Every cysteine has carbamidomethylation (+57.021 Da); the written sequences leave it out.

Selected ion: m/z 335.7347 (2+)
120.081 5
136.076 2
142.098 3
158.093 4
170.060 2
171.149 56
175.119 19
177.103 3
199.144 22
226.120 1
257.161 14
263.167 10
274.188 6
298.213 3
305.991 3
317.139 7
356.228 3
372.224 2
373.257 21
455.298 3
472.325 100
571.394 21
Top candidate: VVVVVR, probability 0.99
Chemical formula: C31H59N9O7; Calculated mass: 669.4537 Da; Intensity explained: 88%; Order not shown by the fragments: none
Interpreted peaks: y4 at 472.33, a2 at 171.15, b2 at 199.14, y5 at 571.39, y3 at 373.26, y1 at 175.12, y2-NH3 at 257.16, y2 at 274.19, y1-NH3 at 158.09, y4-NH3 at 455.30, b3 at 298.21, y3-NH3 at 356.23

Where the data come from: Material from Homo sapiens was analysed. Protein cleavage by trypsin. Precursor fragmentation: HCD.